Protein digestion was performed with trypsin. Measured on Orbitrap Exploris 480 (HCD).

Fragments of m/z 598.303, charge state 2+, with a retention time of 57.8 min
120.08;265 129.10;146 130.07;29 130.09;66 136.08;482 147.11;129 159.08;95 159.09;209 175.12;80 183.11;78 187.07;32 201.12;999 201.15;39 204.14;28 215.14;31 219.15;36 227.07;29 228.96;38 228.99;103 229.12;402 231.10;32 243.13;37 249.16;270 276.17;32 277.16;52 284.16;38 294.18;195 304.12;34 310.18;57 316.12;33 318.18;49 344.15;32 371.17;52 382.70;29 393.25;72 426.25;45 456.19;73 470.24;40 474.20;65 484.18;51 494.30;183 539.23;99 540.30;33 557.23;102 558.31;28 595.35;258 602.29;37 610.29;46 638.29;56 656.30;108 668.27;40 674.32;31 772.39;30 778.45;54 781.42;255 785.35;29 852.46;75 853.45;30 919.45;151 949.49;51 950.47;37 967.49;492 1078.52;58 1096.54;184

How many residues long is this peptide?
Peptide length = 10 residues.

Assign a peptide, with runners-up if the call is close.
1. VEN(+0.98)AWTTVFK | firm, 99%

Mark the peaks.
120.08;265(Imm-F) 129.10;146(y1-H2O+) 130.07;29(?) 130.09;66(y1-NH3+) 136.08;482(?) 147.11;129(y1+) 159.08;95(internal N(+0.98)A-CO) 159.09;209(Imm-W) 175.12;80(?) 183.11;78(?) 187.07;32(internal N(+0.98)A) 201.12;999(a2+) 201.15;39(?) 204.14;28(?) 215.14;31(?) 219.15;36(?) 227.07;29(?) 228.96;38(?) 228.99;103(?) 229.12;402(b2+) 231.10;32(?) 243.13;37(?) 249.16;270(?) 276.17;32(y2-H2O+) 277.16;52(y2-NH3+) 284.16;38(?) 294.18;195(y2+) 304.12;34(?) 310.18;57(?) 316.12;33(internal EN(+0.98)A) 318.18;49(?) 344.15;32(b3+) 371.17;52(?) 382.70;29(y6-NH3++) 393.25;72(y3+) 426.25;45(?) 456.19;73(?) 470.24;40(?) 474.20;65(internal N(+0.98)AWT) 484.18;51(?) 494.30;183(y4+) 539.23;99(?) 540.30;33(?) 557.23;102(?) 558.31;28(?) 595.35;258(y5+) 602.29;37(?) 610.29;46(?) 638.29;56(?) 656.30;108(?) 668.27;40(?) 674.32;31(?) 772.39;30(?) 778.45;54(?) 781.42;255(y6+) 785.35;29(b7-H2O+) 852.46;75(y7+) 853.45;30(?) 919.45;151(?) 949.49;51(?) 950.47;37(y8-NH3+) 967.49;492(y8+) 1078.52;58(y9-H2O+) 1096.54;184(y9+)

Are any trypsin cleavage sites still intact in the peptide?
There are none.

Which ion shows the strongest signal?
m/z 201.12 corresponds to a2+, i.e. the first 2 residues (VE), charge 1+, minus CO.

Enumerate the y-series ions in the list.
y1, y2, y3, y4, y5, y6, y7, y8 and y9.